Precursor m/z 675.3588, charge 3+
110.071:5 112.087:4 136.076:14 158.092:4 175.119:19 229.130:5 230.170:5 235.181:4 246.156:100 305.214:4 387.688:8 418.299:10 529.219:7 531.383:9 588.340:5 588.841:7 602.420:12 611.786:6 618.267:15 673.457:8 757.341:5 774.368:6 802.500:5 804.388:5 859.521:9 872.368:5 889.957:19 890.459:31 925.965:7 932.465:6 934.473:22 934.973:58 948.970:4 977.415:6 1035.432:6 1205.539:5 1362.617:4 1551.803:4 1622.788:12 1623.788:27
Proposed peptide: [TMTpro]-LLAAEGLYDRPC[Carbamidomethyl]DAR
Assignment confidence: 99%
Competing matches: none
Modified residues: a TMTpro tag on the N-terminus and carbamidomethylation on C12; Formula: C81[13C]7H143N23[15N]2O27S; Theoretical neutral mass: 2023.0482 Da; Error: +3.2 ppm; Explained intensity: 64%; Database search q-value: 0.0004; Protein: C2 calcium-dependent domain-containing protein 4C (C2cd4c, Q5HZI2); Residues: 324-338; Organism: Mus musculus; Precursor neutral mass: 2023.055 Da; Residues whose order the peaks leave open: L7-D9, P11-D13
Fragment annotation: y2+ at 246.156, b13++ isotope at 890.459, b13++ at 889.957, y1+ at 175.119, y5+ at 618.267, imm(Y) at 136.076, b3+ at 602.420, b1+ at 418.299, b6+ at 859.521, b2+ at 531.383, y6++ at 387.688, b4+ at 673.457, internal-DRPC[Carbamidomethyl] at 529.219, y10++ at 611.786, y6+ at 774.368, y8-NH3+ at 1035.432, y6-NH3+ at 757.341, y7-NH3+ at 872.368, b5+ at 802.500, y10-NH3+ at 1205.539, y2-NH3+ at 229.130, y1-NH3+ at 158.092, tag ion at 305.214, imm(R-NH3) at 112.087

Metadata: The study's record names Acyrthosiphon pisum and Mus musculus. Experimental condition: material: tissue membrane protein fraction (pooled TMT mix of six tissues); tmt channels: kidney, heart, brain, liver, brown adipose tissue, white adipose tissue (2 replicates each), tissue mixture; extract: SDC-ACE enriched de-palmitoylated peptides; method: TMTpro labelling, high pH RP fractionation, Orbitrap Exploris 480, HCD; fraction: high pH fraction 04. Digestion enzyme: trypsin. Fragmentation was done with HCD.